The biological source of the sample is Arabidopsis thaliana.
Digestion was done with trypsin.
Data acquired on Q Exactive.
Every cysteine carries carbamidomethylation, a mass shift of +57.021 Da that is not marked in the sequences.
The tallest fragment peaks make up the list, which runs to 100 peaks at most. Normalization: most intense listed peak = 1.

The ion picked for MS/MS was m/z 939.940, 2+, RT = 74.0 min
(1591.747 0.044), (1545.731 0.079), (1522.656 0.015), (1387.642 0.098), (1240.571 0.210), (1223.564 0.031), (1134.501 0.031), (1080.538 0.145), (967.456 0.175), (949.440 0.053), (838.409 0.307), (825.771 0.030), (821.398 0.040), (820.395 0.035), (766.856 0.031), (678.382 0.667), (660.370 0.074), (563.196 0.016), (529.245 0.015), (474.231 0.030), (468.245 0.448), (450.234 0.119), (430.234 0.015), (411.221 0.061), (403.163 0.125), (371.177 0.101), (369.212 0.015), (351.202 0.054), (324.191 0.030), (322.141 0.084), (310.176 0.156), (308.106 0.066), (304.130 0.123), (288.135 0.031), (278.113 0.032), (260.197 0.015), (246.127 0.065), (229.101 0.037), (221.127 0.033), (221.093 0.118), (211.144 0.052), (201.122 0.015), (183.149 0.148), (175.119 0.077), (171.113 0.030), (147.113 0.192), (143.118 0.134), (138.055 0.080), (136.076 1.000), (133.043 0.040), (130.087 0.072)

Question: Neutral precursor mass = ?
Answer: M = (m/z − 1.00728) × 2 = 1877.865 Da.

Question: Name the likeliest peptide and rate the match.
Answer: GLYGTFCLECPIGTYK
P(correct): 99%
Lower-ranked matches: -

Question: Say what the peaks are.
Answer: 130.087 (y1-NH3), 133.043 (immonium C(cam)), 136.076 (immonium Y), 143.118 (a2), 147.113 (y1), 171.113 (b2), 183.149 (PI-CO internal), 211.144 (PI internal), 221.093 (YG internal), 304.130 (YGT-H2O internal), 308.106 (FC internal), 310.176 (y2), 322.141 (YGT internal), 369.212 (PIGT internal), 371.177 (CPI internal), 403.163 (CLE internal), 411.221 (y3), 450.234 (y4-H2O), 468.245 (y4), 474.231 (b5-H2O), 563.196 (CLEC internal), 660.370 (y6-H2O), 678.382 (y6), 820.395 (y7-H2O), 838.409 (y7), 949.440 (y8-H2O), 967.456 (y8), 1080.538 (y9), 1240.571 (y10), 1387.642 (y11)

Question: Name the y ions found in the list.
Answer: y1, y2, y3, y4, y6, y7, y8, y9, y10 and y11.

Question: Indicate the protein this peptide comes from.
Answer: MraZ (MQD22.16, F4KIY2), residues 784 to 799; the same sequence is also encoded elsewhere (other genes: 2).